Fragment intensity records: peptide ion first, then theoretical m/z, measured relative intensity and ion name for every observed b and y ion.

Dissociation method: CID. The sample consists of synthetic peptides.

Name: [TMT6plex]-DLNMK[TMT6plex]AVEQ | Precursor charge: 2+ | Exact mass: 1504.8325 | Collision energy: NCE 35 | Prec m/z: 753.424
345.197 ... 15 = b1;
458.281 ... 4 = b2;
530.815 ... 30 = b5++;
566.333 ... 41 = b6++;
572.324 ... 8 = b3;
615.868 ... 57 = b7++;
680.389 ... 100 = b8++;
703.365 ... 6 = b4;
803.482 ... 7 = y5;
934.523 ... 6 = y6;
1048.566 ... 8 = y7;
1060.623 ... 3 = b5;
1131.660 ... 4 = b6;
1161.650 ... 12 = y8;
1230.728 ... 3 = b7;
1359.771 ... 2 = b8

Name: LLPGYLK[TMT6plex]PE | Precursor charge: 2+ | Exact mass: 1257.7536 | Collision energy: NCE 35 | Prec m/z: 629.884
245.113 ... 10 = y2;
507.831 ... 12 = b7++;
516.800 ... 100 = y7++;
544.313 ... 3 = b5;
573.342 ... 2 = y8++;
602.371 ... 7 = y3;
657.397 ... 4 = b6;
715.455 ... 5 = y4;
1014.655 ... 13 = b7;
1032.593 ... 3 = y7

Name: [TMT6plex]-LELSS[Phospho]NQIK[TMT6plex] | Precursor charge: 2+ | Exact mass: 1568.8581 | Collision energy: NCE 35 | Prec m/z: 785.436
343.254 ... 36 = b1;
376.276 ... 100 = y1;
449.733 ... 3 = y5++;
472.297 ... 63 = b2;
489.360 ... 31 = y2;
493.249 ... 1 = y6++;
549.792 ... 2 = y7++;
585.381 ... 47 = b3;
614.313 ... 5 = y8++;
617.418 ... 12 = y3;
672.413 ... 51 = b4;
731.461 ... 96 = y4;
839.411 ... 6 = b5;
898.460 ... 14 = y5;
953.454 ... 6 = b6;
985.492 ... 14 = y6;
1081.513 ... 17 = b7;
1098.576 ... 34 = y7;
1194.597 ... 43 = b8;
1227.618 ... 7 = y8

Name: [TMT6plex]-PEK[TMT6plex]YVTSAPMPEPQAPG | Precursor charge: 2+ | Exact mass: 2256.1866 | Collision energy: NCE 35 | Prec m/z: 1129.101
456.266 ... 3 = b2;
469.241 ... 8 = y5;
598.283 ... 2 = y6;
667.890 ... 4 = b8++;
695.336 ... 7 = y7;
716.416 ... 2 = b9++;
781.936 ... 8 = b10++;
813.523 ... 2 = b3;
826.376 ... 5 = y8;
894.984 ... 36 = b12++;
901.471 ... 3 = y15++;
923.429 ... 17 = y9;
943.510 ... 3 = b13++;
976.587 ... 2 = b4;
994.466 ... 8 = y10;
1007.540 ... 21 = b14++;
1043.058 ... 100 = b15++;
1081.498 ... 3 = y11;
1091.585 ... 6 = b16++;
1263.735 ... 7 = b7;
1334.772 ... 32 = b8;
1562.865 ... 25 = b10;
1788.961 ... 14 = b12